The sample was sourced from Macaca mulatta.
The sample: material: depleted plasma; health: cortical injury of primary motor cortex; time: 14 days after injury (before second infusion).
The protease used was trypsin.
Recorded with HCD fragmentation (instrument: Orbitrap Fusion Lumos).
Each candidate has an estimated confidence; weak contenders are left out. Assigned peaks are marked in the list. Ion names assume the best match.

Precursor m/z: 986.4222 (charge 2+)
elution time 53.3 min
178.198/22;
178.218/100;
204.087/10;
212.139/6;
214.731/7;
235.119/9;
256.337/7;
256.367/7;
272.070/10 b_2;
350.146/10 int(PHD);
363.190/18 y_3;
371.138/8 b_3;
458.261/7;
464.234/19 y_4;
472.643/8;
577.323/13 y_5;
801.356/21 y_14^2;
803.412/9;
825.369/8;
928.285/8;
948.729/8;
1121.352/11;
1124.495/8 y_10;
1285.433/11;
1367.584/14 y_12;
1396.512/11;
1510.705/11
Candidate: [Gln->pyro-Glu]-QC[Carbamidomethyl]VPHDQC[Carbamidomethyl]AC[Carbamidomethyl]GVLTSEK (90%)
Precursor mass error: +0.7 ppm
Cleavages seen: 7 of 16
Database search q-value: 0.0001
Measured neutral mass: 1970.830 Da